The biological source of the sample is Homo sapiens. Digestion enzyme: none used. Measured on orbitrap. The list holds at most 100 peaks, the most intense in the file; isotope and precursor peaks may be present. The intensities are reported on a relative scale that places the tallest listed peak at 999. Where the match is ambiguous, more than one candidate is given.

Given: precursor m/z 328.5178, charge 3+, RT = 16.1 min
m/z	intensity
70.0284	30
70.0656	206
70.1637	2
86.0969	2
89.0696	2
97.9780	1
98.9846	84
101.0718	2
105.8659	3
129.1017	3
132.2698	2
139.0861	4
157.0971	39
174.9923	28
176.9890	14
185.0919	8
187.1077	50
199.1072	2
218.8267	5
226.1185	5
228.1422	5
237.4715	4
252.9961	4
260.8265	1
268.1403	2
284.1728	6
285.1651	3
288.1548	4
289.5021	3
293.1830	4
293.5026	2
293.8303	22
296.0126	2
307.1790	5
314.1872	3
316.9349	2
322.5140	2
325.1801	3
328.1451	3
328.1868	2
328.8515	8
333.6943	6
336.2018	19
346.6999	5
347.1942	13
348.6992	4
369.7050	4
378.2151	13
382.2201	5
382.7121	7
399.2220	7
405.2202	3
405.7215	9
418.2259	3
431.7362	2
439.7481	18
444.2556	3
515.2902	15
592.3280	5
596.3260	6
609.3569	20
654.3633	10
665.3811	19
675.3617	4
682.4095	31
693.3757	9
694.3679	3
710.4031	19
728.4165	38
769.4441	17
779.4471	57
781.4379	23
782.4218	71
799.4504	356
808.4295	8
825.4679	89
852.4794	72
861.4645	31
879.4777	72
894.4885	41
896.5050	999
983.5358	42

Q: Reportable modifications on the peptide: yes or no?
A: No.

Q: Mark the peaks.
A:
- y2, 187.1077
- y3, 288.1548
- y4, 444.2556
- y5, 515.2902
- y6²⁺, 336.2018
- y7, 799.4504
- y8, 896.5050
- b2, 185.0919
- b6²⁺, 348.6992
- b7²⁺, 399.2220
- b8, 894.4885
- y6-NH3, 654.3633
- y7-H2O, 781.4379
- y7-NH3, 782.4218
- y8-NH3, 879.4777
- y8-H2O²⁺, 439.7481
- a2, 157.0971
- parent-H2O³⁺, 322.5140
- parent, 983.5358
- TP internal, 199.1072
- PQ internal, 226.1185
- QR internal, 285.1651
- PQR internal, 382.2201
- PQRAR internal, 609.3569
- PQRART internal, 710.4031
- immonium P, 70.0656
- immonium Q, 101.0718

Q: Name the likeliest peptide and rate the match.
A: SPQRARTPA
Est. probability: 0.99
Competing matches: none

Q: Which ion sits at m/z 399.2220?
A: m/z 399.2220 is due to b7²⁺, that is, the first 7 residues (SPQRART), charge 2+.

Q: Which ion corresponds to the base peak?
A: Identity of m/z 896.5050: y8 - the last 8 residues (PQRARTPA), charge 1+.

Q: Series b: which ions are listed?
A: b2, b6, b7 and b8.

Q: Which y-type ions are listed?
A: y2, y3, y4, y5, y6, y7 and y8.